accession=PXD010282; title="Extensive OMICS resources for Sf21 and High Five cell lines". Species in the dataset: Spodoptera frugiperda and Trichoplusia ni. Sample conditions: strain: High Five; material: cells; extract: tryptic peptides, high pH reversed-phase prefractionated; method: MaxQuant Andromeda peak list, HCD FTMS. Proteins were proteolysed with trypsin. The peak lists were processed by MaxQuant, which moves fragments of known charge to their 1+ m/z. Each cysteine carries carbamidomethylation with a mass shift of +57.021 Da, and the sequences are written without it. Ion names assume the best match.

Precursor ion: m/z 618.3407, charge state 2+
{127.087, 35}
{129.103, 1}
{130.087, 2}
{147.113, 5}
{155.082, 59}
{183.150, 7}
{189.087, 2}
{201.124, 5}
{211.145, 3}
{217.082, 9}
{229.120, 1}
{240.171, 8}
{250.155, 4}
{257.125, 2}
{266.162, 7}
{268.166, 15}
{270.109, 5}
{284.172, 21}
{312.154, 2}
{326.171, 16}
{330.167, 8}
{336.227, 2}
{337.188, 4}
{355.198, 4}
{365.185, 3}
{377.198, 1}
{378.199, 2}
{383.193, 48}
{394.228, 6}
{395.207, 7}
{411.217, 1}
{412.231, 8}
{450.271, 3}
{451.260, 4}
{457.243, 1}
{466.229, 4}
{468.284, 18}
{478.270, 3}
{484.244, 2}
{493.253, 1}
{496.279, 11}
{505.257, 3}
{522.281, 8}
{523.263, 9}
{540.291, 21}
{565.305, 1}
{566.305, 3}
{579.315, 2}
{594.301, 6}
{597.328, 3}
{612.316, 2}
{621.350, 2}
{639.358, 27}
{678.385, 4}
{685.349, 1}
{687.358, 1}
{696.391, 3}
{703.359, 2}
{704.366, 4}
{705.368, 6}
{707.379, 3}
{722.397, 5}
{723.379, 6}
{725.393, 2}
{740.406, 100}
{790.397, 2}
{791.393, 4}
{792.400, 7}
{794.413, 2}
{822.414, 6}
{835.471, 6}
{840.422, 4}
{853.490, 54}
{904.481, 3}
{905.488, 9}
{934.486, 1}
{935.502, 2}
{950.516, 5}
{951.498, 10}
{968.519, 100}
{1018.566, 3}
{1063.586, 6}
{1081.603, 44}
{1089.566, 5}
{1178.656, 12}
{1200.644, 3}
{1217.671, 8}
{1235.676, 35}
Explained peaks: 740.406: y6, 968.519: y8, 155.082: b2, 853.490: y7, 383.193: b4, 1081.603: y9, 1235.676: precursor, 127.087: a2, 639.358: y5, 540.291: y4, 284.172: y2, 468.284: a5, 326.171: internal PLD, 268.166: b3, 1178.656: y10, 496.279: b5, 951.498: y8-NH3, 523.263: y4-NH3, 240.171: a3, 412.231: y3, 522.281: y4-H2O, 330.167: internal DIT, 266.162: y2-H2O, 183.150: internal PL-CO, 395.207: y3-NH3, 1063.586: y9-H2O, 723.379: y6-NH3, 722.397: y6-H2O, 1089.566: b10, 147.113: y1, 201.124: internal TV, 678.385: b7-H2O, 250.155: b3-H2O, 355.198: a4, 211.145: internal PL, 478.270: b5-H2O, 597.328: b6, 696.391: b7, 365.185: b4-H2O, 130.087: y1-NH3, 579.315: b6-H2O, 257.125: internal QQ, 312.154: internal DIT-H2O, 493.253: internal VQQH, 229.120: internal LD, 129.103: y1-H2O, 457.243: internal TVQQ
Matches:
* GPLDITVQQHK (0.99)
Mods: none
Elemental formula: C54H90N16O17
Error: -0.1 ppm
Cleavages seen: 10 of 10
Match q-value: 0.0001
Stretches of unproven order: none